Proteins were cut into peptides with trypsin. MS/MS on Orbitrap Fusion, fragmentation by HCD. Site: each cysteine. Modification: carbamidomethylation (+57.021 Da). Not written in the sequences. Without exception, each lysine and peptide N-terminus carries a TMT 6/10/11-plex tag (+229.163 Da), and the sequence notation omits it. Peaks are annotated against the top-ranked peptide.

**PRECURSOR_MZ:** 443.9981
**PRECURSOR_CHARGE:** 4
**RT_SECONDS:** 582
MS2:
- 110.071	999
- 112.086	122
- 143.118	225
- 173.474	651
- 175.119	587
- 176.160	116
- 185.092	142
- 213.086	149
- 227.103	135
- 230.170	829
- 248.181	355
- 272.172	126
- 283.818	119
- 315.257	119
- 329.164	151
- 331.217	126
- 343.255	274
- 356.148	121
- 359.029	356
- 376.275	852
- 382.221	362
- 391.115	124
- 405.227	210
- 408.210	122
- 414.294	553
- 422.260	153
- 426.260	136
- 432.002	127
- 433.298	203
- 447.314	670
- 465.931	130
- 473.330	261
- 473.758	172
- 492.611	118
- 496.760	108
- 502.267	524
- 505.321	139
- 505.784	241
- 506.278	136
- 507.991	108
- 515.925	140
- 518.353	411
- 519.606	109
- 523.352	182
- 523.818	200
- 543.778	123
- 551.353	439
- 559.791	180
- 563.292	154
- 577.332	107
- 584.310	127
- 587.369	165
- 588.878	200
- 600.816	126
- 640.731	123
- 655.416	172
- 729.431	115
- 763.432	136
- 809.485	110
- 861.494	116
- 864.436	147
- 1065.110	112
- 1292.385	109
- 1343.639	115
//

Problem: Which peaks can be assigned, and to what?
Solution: 376.275 = y1, 447.314 = y2, 518.353 = y3, 655.416 = y4, 505.784 = y7++, 563.292 = y8++, 408.210 = y9+++, 343.255 = b1, 414.294 = b2, 551.353 = b3, 763.432 = b5, 382.221 = b5++, 559.791 = b8++, 315.257 = a1, 523.352 = a3, 356.148 = internal PEE, 110.071 = imm H, 230.170 = cleaved tag

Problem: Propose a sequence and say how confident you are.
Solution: {"LAHPDPEEHAAK": "confident"}

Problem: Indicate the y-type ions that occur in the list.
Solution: y1, y2, y3, y4, y7, y8 and y9.

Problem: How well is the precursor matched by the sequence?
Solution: Error in ppm: +0.6 (calculated m/z 443.9978).

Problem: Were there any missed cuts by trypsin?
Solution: None.

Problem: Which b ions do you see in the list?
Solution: b1, b2, b3, b5 and b8.